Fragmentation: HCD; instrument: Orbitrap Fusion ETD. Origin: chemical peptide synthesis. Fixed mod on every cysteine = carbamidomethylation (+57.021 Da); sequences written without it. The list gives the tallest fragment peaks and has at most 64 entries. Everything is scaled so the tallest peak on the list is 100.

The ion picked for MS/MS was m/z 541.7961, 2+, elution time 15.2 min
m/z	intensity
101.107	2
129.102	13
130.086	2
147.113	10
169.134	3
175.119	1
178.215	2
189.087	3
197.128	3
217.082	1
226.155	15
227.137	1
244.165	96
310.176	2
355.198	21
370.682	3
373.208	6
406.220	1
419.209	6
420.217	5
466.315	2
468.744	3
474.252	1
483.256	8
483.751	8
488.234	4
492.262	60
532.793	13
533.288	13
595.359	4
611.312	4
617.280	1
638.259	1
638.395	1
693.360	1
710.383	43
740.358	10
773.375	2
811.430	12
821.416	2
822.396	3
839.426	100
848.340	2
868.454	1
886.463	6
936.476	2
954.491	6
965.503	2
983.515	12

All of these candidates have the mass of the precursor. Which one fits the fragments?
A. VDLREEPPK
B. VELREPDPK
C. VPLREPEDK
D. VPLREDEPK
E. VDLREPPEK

The answer is VPLREDEPK, option D. Match counts for b and y ions: 9 for A, 8 for B, 12 for C, 17 for D and 8 for E.

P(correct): 99%
Peaks accounted for: imm. K 101.107; y1-H2O 129.102; y1-NH3 130.086; y1 147.113; a2 169.134; b2 197.128; y2-H2O 226.155; y2-NH3 227.137; y2 244.165; y3-H2O 355.198; y3 373.208; b7++ 420.217; b4 466.315; b8++ 468.744; y8-H2O++ 483.256; y8-NH3++ 483.751; y4 488.234; y8++ 492.262; precursor-H2O++ 532.793; precursor-NH3++ 533.288; b5 595.359; internal PLRED 611.312; y5 617.280; b6-NH3 693.360; b6 710.383; internal PLREDE 740.358; y6 773.375; a7 811.430; b7-H2O 821.416; b7-NH3 822.396; b7 839.426; y7-H2O 868.454; y7 886.463; b8 936.476; y8-H2O 965.503; y8 983.515